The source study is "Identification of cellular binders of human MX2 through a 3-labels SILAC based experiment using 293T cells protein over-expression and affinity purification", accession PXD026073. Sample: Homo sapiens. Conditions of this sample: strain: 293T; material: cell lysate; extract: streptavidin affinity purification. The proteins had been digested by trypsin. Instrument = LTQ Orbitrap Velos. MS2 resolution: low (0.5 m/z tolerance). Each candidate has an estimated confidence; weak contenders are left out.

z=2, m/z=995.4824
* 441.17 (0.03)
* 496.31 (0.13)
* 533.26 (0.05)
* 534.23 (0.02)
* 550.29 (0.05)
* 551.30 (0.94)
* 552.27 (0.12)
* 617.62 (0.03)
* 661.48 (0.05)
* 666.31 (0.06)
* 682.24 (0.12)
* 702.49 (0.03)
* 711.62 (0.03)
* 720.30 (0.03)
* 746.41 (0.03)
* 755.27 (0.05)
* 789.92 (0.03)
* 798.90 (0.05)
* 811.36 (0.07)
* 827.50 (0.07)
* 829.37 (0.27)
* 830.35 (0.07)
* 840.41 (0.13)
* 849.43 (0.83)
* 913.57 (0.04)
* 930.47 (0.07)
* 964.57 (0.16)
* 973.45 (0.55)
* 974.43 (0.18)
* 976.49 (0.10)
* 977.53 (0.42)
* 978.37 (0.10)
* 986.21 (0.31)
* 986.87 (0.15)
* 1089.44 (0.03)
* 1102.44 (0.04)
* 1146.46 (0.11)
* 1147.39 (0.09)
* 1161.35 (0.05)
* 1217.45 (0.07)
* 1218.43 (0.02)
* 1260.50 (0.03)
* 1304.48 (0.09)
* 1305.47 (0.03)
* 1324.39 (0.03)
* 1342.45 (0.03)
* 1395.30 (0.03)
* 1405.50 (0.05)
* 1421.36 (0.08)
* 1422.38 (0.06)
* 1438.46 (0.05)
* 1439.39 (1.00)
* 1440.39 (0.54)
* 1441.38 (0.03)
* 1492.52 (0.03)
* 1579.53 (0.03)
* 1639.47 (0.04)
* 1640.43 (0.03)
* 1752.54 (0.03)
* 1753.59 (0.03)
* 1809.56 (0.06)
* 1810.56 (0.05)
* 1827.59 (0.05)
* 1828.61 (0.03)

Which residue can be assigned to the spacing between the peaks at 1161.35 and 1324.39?
Between the peaks lies a gap of 163.04, matching tyrosine (Y), for which the residue mass is 163.06.

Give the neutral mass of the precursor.
M = (m/z − 1.00728) × 2 = 1988.950 Da.

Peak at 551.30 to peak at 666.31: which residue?
Gap of 115.01 observed, consistent with residue mass 115.03 for aspartate (D).

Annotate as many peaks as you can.
551.30  y5
666.31  y6
829.37  y7
661.48  y12^2
798.90  y15^2
849.43  y16^2
1161.35  b11
1324.39  b12
1439.39  b13
1639.47  b15
1752.54  b16
533.26  y5-H2O
811.36  y7-H2O
973.45  y8-H2O
1089.44  y9-NH3
1146.46  y10-NH3
1217.45  y11-NH3
1304.48  y12-NH3
1405.50  y13-NH3
840.41  y16-H2O^2
550.29  b5-H2O
1421.36  b13-H2O
986.21  parent-H2O^2
552.27  y5 M+1
830.35  y7 M+1
974.43  y8-H2O M+1
1147.39  y10-NH3 M+1
1218.43  y11-NH3 M+1
1305.47  y12-NH3 M+1
1440.39  b13 M+1
1640.43  b15 M+1
1753.59  b16 M+1

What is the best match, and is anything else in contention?
1. YETSSTSAGDR(+6)YDSLLGR(+6) (99%)